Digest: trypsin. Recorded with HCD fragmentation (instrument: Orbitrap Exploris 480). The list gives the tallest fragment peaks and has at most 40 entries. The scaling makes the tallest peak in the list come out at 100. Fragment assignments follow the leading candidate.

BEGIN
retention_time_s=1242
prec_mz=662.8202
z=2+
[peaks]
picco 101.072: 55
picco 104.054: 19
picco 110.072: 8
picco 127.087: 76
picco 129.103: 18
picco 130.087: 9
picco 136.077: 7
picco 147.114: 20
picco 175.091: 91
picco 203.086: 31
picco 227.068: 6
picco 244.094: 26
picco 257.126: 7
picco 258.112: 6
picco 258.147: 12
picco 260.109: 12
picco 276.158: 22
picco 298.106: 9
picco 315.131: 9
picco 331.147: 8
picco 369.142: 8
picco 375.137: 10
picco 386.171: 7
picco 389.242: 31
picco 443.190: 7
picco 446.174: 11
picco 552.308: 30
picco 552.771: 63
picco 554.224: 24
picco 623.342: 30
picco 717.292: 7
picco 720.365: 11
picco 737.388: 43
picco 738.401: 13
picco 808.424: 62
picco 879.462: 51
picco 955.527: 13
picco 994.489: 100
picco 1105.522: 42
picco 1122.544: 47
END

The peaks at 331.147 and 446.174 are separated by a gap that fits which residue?
Subtraction gives 115.027, which matches the residue mass of aspartate (D) (115.027).

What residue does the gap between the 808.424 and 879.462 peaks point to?
A difference of 71.038 is observed; it matches alanine (A), residue mass 71.037.

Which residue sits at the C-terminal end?
K = lysine.

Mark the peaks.
147.114 -> y1; 276.158 -> y2; 389.242 -> y3; 552.308 -> y4; 623.342 -> y5; 737.388 -> y6; 808.424 -> y7; 879.462 -> y8; 994.489 -> y9; 1122.544 -> y10; 203.086 -> b2; 331.147 -> b3; 446.174 -> b4; 129.103 -> y1-H2O; 130.087 -> y1-NH3; 258.147 -> y2-H2O; 720.365 -> y6-NH3; 1105.522 -> y10-NH3; 552.771 -> y10-H2O(2+); 175.091 -> a2; 244.094 -> int(QD); 257.126 -> int(AAN); 258.112 -> int(DAA); 260.109 -> int(MQ); 315.131 -> int(QDA); 375.137 -> int(MQD); 386.171 -> int(QDAA); 101.072 -> immonium Q; 104.054 -> immonium M; 136.077 -> immonium Y

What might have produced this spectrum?
  AMQDAANAYLEK, firm, 99%

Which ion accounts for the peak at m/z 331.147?
m/z 331.147 is labelled b3, which refers to the first 3 residues (AMQ), charge 1+.